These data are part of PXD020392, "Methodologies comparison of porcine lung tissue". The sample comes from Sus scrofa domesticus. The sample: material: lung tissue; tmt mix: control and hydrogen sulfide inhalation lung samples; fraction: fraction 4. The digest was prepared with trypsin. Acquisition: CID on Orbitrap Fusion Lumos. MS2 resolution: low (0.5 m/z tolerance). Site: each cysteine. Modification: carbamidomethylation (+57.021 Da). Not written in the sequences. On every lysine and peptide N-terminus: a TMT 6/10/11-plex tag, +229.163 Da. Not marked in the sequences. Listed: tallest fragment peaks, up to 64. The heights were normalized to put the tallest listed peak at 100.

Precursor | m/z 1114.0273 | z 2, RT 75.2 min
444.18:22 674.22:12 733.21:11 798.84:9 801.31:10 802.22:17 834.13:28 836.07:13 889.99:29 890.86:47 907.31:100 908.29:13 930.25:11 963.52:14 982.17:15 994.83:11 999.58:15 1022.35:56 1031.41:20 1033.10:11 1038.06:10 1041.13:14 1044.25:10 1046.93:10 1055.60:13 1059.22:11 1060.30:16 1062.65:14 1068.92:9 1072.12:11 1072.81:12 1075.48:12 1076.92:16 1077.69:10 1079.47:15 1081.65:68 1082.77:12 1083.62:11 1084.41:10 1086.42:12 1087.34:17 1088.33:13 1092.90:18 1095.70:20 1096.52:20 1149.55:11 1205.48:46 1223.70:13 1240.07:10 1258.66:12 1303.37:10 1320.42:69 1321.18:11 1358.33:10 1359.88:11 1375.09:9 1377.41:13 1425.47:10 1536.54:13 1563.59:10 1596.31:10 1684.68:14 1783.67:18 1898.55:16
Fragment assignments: 444.18: b_2; 674.22: b_4; 802.22: b_5; 907.31: y_8; 908.29: y_8 M+1; 930.25: b_6; 1022.35: y_9; 1205.48: b_8; 1303.37: b_9-NH3; 1320.42: b_9; 1377.41: b_10; 1425.47: y_12; 1536.54: y_13-NH3; 1563.59: b_11; 1684.68: y_14; 1783.67: y_15; 1898.55: y_16
Putative peptide: VDVMQQCDDGWFVGVSR
Assignment confidence: near certain, 99%
Modifications: only the fixed ones | Molecular formula: C93[13C]4H148N25[15N]O30S2 | Calculated mass: 2226.0401 Da | Intensity explained: 39% | Neutral mass: 2226.040 Da | Order not shown by the fragments: C7-D8, F12-R17